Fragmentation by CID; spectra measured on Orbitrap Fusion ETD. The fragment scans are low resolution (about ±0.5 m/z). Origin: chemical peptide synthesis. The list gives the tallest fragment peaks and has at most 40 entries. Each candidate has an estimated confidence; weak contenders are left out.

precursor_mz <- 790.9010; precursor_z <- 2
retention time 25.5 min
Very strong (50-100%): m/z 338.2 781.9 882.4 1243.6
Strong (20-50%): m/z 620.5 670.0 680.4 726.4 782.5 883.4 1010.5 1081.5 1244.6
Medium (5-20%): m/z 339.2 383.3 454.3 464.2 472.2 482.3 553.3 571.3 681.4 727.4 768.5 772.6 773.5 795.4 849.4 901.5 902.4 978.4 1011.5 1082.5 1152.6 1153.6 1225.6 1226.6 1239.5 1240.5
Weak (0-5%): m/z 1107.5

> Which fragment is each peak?
* 338.2 = y2+
* 680.4 = y5+
* 795.4 = y6+
* 882.4 = y7+
* 1010.5 = y8+
* 1081.5 = y9+
* 1152.6 = y10+
* 1239.5 = y11+
* 620.5 = y11++
* 670.0 = y12++
* 726.4 = y13++
* 571.3 = b6+
* 901.5 = b9+
* 1243.6 = b12+
* 482.3 = b5-H2O+
* 553.3 = b6-H2O+
* 768.5 = b8-H2O+
* 1225.6 = b12-H2O+
* 472.2 = a5+
* 781.9 = prec-H2O++
* 883.4 = y7+ M+1
* 902.4 = b9+ M+1
* 1011.5 = y8+ M+1
* 1082.5 = y9+ M+1
* 1153.6 = y10+ M+1
* 1240.5 = y11+ M+1
* 1244.6 = b12+ M+1

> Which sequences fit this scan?
ELVSAAKSDNLDYR [99%]

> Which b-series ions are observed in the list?
b6, b9 and b12.

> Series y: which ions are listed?
y2, y5, y6, y7, y8, y9, y10, y11, y12 and y13.

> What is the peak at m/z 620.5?
Peak m/z 620.5 -> y11++: the last 11 residues (SAAKSDNLDYR), charge 2+.